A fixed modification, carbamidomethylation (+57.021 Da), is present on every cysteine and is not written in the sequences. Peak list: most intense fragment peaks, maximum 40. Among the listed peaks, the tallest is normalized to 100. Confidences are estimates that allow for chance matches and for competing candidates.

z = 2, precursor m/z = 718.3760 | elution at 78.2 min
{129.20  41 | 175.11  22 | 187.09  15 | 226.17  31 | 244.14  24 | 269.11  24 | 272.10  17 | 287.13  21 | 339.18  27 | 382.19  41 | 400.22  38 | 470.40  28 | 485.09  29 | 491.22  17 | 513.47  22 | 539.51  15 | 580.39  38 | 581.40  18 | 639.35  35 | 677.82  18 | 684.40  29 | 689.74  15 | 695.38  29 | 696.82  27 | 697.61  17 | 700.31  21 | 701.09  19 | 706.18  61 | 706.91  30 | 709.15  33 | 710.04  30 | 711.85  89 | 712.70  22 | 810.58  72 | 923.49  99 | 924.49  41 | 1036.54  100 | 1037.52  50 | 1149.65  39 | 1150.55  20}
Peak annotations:
175.11	y1
580.39	y4
695.38	y5
810.58	y6
923.49	y7
1036.54	y8
1149.65	y9
639.35	y10²⁺
287.13	b2
400.22	b3
513.47	b4
339.18	y5-H2O²⁺
269.11	b2-H2O
382.19	b3-H2O
709.15	prec-H2O²⁺
581.40	y4 M+1
924.49	y7 M+1
1037.52	y8 M+1
1150.55	y9 M+1
Candidates, best first:
  [Carbamyl]-DKLLLDDYLER, fair

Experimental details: The sample material stems from Methylorubrum extorquens PA1. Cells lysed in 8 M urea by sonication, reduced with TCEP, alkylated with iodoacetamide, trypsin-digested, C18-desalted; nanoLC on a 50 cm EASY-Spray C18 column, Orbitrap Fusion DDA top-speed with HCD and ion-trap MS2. Sample details: strain: PA1; material: bacterial cells; setting: in planta (Arabidopsis thaliana phyllosphere). Digestion: trypsin. Which instrument and fragmentation? Orbitrap Fusion and HCD. MS2 resolution: low (0.5 m/z tolerance).